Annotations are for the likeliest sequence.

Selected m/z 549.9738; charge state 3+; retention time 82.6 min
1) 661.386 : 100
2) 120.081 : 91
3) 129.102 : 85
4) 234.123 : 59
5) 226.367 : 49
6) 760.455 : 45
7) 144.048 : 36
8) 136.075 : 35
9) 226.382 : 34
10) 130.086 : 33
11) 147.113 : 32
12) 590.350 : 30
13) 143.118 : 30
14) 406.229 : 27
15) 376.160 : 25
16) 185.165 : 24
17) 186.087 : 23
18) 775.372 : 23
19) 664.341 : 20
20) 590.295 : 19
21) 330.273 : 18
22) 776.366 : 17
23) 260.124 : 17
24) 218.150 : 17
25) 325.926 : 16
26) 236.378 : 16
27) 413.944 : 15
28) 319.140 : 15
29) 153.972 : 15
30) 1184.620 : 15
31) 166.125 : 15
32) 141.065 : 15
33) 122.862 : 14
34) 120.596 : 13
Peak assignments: 661.386 = y7, 120.081 = Imm-F, 129.102 = y1-H2O, 234.123 = a2, 760.455 = y8, 130.086 = y1-NH3, 147.113 = y1, 590.350 = y6, 406.229 = y4, 376.160 = b4, 186.087 = int GQ, 775.372 = b8, 590.295 = b6, 260.124 = int STA, 218.150 = y2, 319.140 = b3
Interpretation: [+57.0215]-GFGGLTGQIVAALSTAK (prob. 0.70)
Observed mass: 1646.900 Da

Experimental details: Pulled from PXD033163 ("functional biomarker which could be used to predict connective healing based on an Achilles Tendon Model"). The sample originates from Homo sapiens. The sample: material: Achilles tendon biopsy; clinical group: acute Achilles tendon rupture; method: C18 nanoLC, Q Exactive HF, data-dependent HCD. Enzymatic digestion was performed using trypsin. Fragmented using HCD.